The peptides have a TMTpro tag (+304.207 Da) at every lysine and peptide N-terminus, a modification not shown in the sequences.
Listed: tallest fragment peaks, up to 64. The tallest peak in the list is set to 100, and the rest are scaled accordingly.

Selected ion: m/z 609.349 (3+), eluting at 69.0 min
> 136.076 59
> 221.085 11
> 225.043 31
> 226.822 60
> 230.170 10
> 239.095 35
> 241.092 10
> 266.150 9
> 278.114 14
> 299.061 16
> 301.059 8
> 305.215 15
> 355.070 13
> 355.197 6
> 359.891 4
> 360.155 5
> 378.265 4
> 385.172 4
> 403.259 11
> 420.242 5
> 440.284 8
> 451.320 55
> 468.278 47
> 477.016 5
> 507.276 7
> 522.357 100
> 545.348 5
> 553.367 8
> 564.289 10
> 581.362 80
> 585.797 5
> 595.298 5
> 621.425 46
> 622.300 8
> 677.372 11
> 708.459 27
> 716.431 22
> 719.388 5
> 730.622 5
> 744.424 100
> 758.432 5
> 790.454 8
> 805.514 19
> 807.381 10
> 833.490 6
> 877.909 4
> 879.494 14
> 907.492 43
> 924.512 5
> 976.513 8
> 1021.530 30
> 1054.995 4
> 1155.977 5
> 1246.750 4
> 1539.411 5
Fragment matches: 451.320 = y1, 522.357 = y2, 621.425 = y3, 708.459 = y4, 805.514 = y5, 403.259 = y5 2+, 468.278 = b1, 581.362 = b2, 744.424 = b3, 907.492 = b4, 1021.530 = b5, 440.284 = a1, 553.367 = a2, 716.431 = a3, 879.494 = a4, 278.114 = internal YN, 355.197 = internal PSVA, 136.076 = imm(Y), 305.215 = whole tag
Best match: YLYYNPSVAK (very strong)
Formula: C75[13C]14H134N14[15N]4O22
Calculated monoisotopic mass: 1825.0271 Da
Cleavages seen: 9 of 9
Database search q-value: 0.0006
Neutral mass: 1825.025 Da
Order taken from the database: none

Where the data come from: Digestion: trypsin. Run on Orbitrap Fusion Lumos.